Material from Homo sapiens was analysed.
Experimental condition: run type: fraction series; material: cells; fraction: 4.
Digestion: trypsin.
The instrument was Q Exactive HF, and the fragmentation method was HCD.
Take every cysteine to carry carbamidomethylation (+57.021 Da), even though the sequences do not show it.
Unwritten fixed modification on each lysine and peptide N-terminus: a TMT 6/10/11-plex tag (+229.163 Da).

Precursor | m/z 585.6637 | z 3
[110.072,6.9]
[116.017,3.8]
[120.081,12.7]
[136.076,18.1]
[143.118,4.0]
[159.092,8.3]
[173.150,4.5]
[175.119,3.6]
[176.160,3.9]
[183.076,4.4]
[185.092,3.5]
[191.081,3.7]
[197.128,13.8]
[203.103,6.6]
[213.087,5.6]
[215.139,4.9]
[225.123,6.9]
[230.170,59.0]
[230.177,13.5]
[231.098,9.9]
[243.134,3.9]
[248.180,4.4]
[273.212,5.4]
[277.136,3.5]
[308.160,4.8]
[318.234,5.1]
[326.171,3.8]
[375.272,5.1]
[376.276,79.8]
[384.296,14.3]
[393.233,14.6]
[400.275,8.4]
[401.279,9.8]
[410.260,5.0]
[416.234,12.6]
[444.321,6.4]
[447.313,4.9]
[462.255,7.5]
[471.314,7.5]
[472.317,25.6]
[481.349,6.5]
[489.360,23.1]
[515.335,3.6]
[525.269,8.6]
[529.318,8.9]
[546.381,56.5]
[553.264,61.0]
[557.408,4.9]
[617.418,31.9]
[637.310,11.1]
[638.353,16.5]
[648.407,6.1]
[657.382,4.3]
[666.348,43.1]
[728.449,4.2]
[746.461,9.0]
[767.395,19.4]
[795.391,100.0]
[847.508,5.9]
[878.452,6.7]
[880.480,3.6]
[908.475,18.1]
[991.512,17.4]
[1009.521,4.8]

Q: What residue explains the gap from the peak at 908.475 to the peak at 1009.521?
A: Subtraction gives 101.046, which matches the residue mass of threonine (T) (101.048).

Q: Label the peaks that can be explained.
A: 376.276 = y1 +K, 489.360 = y2 +L, 546.381 = y3 +G, 617.418 = y4 +A, 746.461 = y5 +E, 847.508 = y6 +T, 393.233 = b1 +Y, 553.264 = b2 +C, 666.348 = b3 +L, 795.391 = b4 +E, 908.475 = b5 +L, 1009.521 = b6 +T, 728.449 = y5-H2O, 991.512 = b6-H2O, 525.269 = a2, 638.353 = a3, 767.395 = a4, 880.480 = a5, 197.128 = internal-LT-H2O, 203.103 = internal-TE-CO, 213.087 = internal-TE-H2O, 215.139 = internal-LT, 225.123 = internal-LE-H2O, 231.098 = internal-TE, 243.134 = internal-LE, 136.076 = imm Y, 230.170 = tag ion

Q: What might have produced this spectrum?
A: YCLELTEAGLK
Confidence: near certain, 99%

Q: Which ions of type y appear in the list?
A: y1, y2, y3, y4, y5 and y6.